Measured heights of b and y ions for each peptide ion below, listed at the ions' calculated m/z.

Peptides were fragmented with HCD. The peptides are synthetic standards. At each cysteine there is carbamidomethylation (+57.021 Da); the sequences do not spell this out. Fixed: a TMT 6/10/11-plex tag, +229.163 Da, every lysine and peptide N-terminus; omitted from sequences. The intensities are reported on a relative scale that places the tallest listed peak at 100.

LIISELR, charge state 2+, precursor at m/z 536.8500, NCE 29
898.58 ... 12% [b6]; 785.50 ... 89% [b5]; 730.45 ... 16% [y6]
656.45 ... 8% [b4]; 617.36 ... 6% [y5]; 569.42 ... 11% [b3]
504.28 ... 2% [y4]; 456.34 ... 12% [b2]; 343.25 ... 16% [b1]
288.20 ... 100% [y2]; 175.12 ... 21% [y1]

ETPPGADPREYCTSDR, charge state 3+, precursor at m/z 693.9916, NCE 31
953.43 ... 1% [b15(2+)]; 897.45 ... 34% [b7]; 592.26 ... 100% [y9(2+)]
460.26 ... 5% [b2]; 359.21 ... 2% [b1]; 175.12 ... 4% [y1]

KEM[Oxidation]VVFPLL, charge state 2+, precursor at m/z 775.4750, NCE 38
1208.71 ... 12% [b6]; 1061.64 ... 17% [b5]; 962.57 ... 13% [b4]
863.51 ... 5% [b3]; 716.47 ... 7% [b2]; 709.93 ... 6% [b8(2+)]
653.39 ... 8% [b7(2+)]; 604.86 ... 81% [b6(2+)]; 587.43 ... 8% [b1]
531.33 ... 100% [b5(2+)]; 489.31 ... 15% [y4]; 481.79 ... 58% [b4(2+)]
342.24 ... 44% [y3]; 245.19 ... 16% [y2]

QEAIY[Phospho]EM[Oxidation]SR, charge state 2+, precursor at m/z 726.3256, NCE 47
1043.46 ... 6% [b6]; 914.42 ... 13% [b5]; 671.39 ... 60% [b4]
558.31 ... 100% [b3]; 487.27 ... 81% [b2]; 409.19 ... 3% [y3]
358.23 ... 57% [b1]; 262.15 ... 47% [y2]; 175.12 ... 72% [y1]

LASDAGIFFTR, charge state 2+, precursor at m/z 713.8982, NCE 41
1151.63 ... 2% [b9]; 1084.54 ... 21% [y10]; 1013.51 ... 9% [y9]
1004.56 ... 12% [b8]; 926.47 ... 6% [y8]; 857.49 ... 39% [b7]
811.45 ... 84% [y7]; 744.41 ... 100% [b6]; 740.41 ... 8% [y6]
687.39 ... 20% [b5]; 683.39 ... 3% [y5]; 616.35 ... 54% [b4]
570.30 ... 9% [y4]; 501.32 ... 9% [b3]; 423.24 ... 7% [y3]
414.29 ... 19% [b2]; 343.25 ... 38% [b1]; 276.17 ... 10% [y2]
175.12 ... 58% [y1]

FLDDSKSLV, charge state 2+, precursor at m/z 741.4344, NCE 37
1105.63 ... 31% [y8]; 992.55 ... 34% [y7]; 877.52 ... 48% [y6]
807.41 ... 14% [b5]; 762.49 ... 80% [y5]; 720.38 ... 97% [b4]
682.89 ... 35% [b8(2+)]; 675.46 ... 13% [y4]; 626.35 ... 50% [b7(2+)]
605.35 ... 100% [b3]; 582.84 ... 34% [b6(2+)]; 490.32 ... 38% [b2]
377.24 ... 79% [b1]; 231.17 ... 10% [y2]

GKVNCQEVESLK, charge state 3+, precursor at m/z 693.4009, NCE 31
1502.80 ... 2% [b9]; 1434.75 ... 2% [y10]; 1373.76 ... 2% [b8]
1335.68 ... 4% [y9]; 1274.69 ... 4% [b7]; 1221.63 ... 5% [y8]
1145.65 ... 2% [b6]; 1061.60 ... 6% [y7]; 1017.59 ... 1% [b5]
933.55 ... 19% [y6]; 896.51 ... 2% [y11(2+)]; 857.56 ... 5% [b4]
851.96 ... 8% [b11(2+)]; 804.50 ... 36% [y5]; 795.42 ... 24% [b10(2+)]
751.91 ... 49% [b9(2+)]; 743.52 ... 3% [b3]; 705.43 ... 50% [y4]
687.38 ... 100% [b8(2+)]; 644.45 ... 2% [b2]; 637.85 ... 99% [b7(2+)]
576.39 ... 39% [y3]; 573.33 ... 33% [b6(2+)]; 509.30 ... 15% [b5(2+)]
489.36 ... 12% [y2]; 429.28 ... 12% [b4(2+)]; 402.76 ... 1% [y5(2+)]
376.28 ... 26% [y1]; 372.26 ... 7% [b3(2+)]; 322.73 ... 3% [b2(2+)]
287.19 ... 1% [b1]

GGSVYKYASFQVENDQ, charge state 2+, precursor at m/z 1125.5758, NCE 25
1745.96 ... 1% [b12]; 1646.89 ... 2% [b11]; 1518.84 ... 4% [b10]
1371.77 ... 3% [b9]; 1284.74 ... 7% [b8]; 1213.70 ... 6% [b7]
1200.52 ... 2% [y10]; 1052.54 ... 100% [b15(2+)]; 1050.63 ... 8% [b6]
1037.45 ... 2% [y9]; 995.03 ... 24% [b14(2+)]; 966.42 ... 3% [y8]
938.01 ... 45% [b13(2+)]; 879.38 ... 2% [y7]; 873.48 ... 50% [b12(2+)]
823.95 ... 35% [b11(2+)]; 759.92 ... 8% [b10(2+)]; 732.32 ... 5% [y6]
693.38 ... 5% [b5]; 686.39 ... 5% [b9(2+)]; 642.87 ... 8% [b8(2+)]
604.26 ... 5% [y5]; 530.31 ... 6% [b4]; 505.19 ... 4% [y4]
431.25 ... 2% [b3]; 376.15 ... 4% [y3]; 344.21 ... 2% [b2]
287.19 ... 2% [b1]; 262.10 ... 2% [y2]; 147.08 ... 2% [y1]